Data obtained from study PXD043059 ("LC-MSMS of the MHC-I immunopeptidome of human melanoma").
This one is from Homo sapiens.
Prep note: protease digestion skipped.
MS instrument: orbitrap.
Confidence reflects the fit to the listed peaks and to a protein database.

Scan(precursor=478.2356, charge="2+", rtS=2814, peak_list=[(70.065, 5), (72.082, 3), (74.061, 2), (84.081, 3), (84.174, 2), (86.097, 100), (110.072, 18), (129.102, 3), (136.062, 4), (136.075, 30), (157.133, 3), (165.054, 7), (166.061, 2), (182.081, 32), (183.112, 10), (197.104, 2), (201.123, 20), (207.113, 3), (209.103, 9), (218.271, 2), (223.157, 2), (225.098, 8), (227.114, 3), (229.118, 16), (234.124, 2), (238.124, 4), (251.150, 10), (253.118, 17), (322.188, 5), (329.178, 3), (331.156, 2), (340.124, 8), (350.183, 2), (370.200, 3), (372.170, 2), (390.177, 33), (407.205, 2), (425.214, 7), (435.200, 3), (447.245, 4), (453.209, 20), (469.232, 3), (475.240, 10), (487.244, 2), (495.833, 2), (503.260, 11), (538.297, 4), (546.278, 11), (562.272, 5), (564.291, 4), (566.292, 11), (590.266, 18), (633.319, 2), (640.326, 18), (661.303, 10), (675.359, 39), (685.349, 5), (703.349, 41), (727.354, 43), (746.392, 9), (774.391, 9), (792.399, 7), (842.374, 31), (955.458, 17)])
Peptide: LDSHIHAY (0.99)
Molecular formula: C43H62N12O13
Error: +0.7 ppm
Intensity explained: 78%
Cleavages seen: 6 of 7
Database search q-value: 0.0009
Source protein: Receptor-type tyrosine-protein phosphatase zeta (PTPRZ1, P23471)
Species: Homo sapiens
Measured neutral mass: 954.457 Da
Order taken from the database: S3-H4
Ion assignments: L/I immonium at 86.097; y6 at 727.354; b6 at 703.349; a6 at 675.359; y3 at 390.177; y1 at 182.081; y7 at 842.374; Y immonium at 136.075; b4 at 453.209; a2 at 201.123; H immonium at 110.072; precursor at 955.458; y2 at 253.118; b2 at 229.118; b5 at 566.292; y4 at 503.260; int. SHIH at 475.240; int. HI at 251.150; int. HA at 209.103; a7 at 746.392; b7 at 774.391; int. DSH at 340.124; int. SH at 225.098; a4 at 425.214; int. IHA at 322.188; a5 at 538.297; b4-H2O at 435.200; precursor-H2O 2+ at 469.232; int. HI-CO at 223.157; int. SH-CO at 197.104